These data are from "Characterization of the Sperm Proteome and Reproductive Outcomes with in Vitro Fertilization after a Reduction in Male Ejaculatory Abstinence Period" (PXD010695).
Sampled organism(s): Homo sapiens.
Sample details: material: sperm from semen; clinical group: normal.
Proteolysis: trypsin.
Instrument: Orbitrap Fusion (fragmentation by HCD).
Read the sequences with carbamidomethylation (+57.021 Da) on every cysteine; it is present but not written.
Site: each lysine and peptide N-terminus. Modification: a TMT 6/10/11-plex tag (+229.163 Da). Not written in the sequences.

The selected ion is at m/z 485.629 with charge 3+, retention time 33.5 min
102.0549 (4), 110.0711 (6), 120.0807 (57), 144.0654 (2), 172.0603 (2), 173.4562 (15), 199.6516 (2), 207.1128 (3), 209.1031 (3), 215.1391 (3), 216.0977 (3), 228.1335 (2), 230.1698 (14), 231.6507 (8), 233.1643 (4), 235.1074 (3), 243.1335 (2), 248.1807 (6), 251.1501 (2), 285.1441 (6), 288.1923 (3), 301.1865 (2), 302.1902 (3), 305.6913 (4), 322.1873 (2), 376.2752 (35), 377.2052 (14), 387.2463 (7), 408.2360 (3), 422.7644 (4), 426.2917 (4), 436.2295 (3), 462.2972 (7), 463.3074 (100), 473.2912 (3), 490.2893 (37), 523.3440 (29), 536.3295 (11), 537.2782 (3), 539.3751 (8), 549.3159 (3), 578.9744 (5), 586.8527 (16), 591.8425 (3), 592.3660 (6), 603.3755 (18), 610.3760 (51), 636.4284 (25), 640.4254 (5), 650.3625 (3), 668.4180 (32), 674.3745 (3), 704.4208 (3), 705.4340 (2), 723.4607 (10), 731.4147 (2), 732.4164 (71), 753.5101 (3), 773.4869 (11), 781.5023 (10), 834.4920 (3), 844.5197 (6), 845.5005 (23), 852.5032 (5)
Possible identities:
- M[Oxidation]ILELFSK | high
Modifications: oxidation on M1 | Chemical formula: C62[13C]8H117N11[15N]2O17S | Theoretical neutral mass: 1453.8620 Da | Bond coverage: 7 of 7 | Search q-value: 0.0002 | Species: Homo sapiens | Observed mass: 1453.865 Da | Residues the ladder does not order: none
Peak assignments: 376.2752 y1; 463.3074 y2; 610.3760 y3; 305.6913 y3²⁺; 723.4607 y4; 852.5032 y5; 377.2052 b1; 490.2893 b2; 603.3755 b3; 732.4164 b4; 845.5005 b5; 592.3660 y3-H2O; 834.4920 y5-H2O; 426.2917 b2-CH4SO; 539.3751 b3-CH4SO; 668.4180 b4-CH4SO; 781.5023 b5-CH4SO; 462.2972 a2; 704.4208 a4; 207.1128 int(FS-CO); 215.1391 int(LE-CO); 235.1074 int(FS); 243.1335 int(LE); 102.0549 imm. E; 120.0807 imm. F; 230.1698 intact tag